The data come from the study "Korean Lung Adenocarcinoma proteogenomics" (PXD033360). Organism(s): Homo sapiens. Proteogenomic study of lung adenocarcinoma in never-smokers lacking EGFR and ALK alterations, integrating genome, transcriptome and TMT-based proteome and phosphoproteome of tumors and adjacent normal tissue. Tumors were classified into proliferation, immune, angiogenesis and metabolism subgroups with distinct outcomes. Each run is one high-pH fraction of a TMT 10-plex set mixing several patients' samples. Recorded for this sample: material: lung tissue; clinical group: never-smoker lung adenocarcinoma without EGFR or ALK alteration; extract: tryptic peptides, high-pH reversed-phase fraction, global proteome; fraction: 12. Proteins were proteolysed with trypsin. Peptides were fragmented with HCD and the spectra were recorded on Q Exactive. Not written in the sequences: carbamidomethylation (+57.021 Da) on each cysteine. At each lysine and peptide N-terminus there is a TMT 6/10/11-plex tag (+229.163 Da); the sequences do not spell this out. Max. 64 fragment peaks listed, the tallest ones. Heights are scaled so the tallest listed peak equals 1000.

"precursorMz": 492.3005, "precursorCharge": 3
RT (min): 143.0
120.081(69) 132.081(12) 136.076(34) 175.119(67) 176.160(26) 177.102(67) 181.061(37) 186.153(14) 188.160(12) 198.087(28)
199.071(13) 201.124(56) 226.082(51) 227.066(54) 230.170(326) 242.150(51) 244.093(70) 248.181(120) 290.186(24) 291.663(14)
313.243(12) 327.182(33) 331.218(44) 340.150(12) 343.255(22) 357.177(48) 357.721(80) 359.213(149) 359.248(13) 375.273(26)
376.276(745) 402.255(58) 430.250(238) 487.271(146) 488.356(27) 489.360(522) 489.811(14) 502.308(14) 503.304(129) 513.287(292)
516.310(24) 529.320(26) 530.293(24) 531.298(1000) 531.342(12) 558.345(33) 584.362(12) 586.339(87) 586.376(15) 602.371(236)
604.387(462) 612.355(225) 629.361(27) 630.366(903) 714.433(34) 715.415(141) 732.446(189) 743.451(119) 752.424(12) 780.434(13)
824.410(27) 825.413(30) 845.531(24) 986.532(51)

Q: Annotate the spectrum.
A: y(1) +K (376.276), y(2) +L (489.360), y(3) +D (604.387), y(4) +Q (732.446), y(5) +I (845.531), b(1) +E (359.213), b(2) +A (430.250), b(3) +T (531.298), b(4) +V (630.366), b(5) +I (743.451), b(7) +QD (986.532), y(1)-NH3 (359.248), y(3)-H2O (586.376), y(4)-H2O (714.433), y(4)-NH3 (715.415), y(4)-H2O 2+ (357.721), b(3)-H2O (513.287), b(4)-H2O (612.355), a(1) (331.218), a(2) (402.255), a(3) (503.304), a(4) (602.371), int TV (201.124), int IQ (242.150), int QD (244.093), int IQD (357.177), whole tag (230.170)

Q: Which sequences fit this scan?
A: EATVIQDLK (prob. 99%)

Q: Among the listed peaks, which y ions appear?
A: y1, y2, y3, y4 and y5.

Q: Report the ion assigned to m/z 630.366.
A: m/z 630.366 = b(4); the first 4 residues (EATV), charge 1+.

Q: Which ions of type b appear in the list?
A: b1, b2, b3, b4, b5 and b7.